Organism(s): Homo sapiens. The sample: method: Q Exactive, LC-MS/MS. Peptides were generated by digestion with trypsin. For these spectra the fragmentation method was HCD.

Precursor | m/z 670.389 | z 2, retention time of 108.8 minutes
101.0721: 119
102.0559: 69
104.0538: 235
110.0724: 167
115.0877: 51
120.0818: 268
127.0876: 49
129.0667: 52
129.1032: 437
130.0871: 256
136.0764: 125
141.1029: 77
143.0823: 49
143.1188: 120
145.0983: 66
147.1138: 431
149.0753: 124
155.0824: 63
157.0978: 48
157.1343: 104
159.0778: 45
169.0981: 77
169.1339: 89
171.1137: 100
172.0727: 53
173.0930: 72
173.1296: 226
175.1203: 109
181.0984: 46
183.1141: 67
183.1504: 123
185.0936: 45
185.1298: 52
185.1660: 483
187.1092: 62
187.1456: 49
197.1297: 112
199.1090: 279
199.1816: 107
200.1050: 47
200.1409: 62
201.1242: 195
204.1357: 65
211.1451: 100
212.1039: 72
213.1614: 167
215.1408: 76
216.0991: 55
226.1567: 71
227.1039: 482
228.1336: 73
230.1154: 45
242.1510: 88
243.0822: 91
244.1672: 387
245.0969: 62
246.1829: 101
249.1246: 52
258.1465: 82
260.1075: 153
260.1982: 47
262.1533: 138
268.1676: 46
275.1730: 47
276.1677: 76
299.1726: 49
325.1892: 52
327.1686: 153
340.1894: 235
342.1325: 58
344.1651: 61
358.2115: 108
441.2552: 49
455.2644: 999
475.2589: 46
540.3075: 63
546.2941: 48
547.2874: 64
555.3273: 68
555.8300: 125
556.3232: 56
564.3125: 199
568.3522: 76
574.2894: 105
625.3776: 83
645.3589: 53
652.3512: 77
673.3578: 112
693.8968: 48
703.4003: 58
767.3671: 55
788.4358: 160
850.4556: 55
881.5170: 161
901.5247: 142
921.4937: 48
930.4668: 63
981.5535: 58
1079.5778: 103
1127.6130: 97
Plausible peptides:
1. LVPELYAVPPNK, 95%
Calculated mass: 1338.7547 Da | Cleavages seen: 7 of 11 | Taxon: Homo sapiens | Order not shown by the fragments: L1-V2, P3-E4, A7-V8, P10-N11
Fragment assignments: 102.0559 Imm-E, 129.1032 y1-H2O, 130.0871 y1-NH3, 136.0764 Imm-Y, 147.1138 y1, 185.1660 a2, 213.1614 b2, 268.1676 internal-AVP, 340.1894 internal-PEL, 358.2115 y3, 455.2644 y4, 564.3125 y10 2+, 574.2894 internal-PELYA, 625.3776 y6, 673.3578 internal-PELYAV, 788.4358 y7, 901.5247 y8, 1127.6130 y10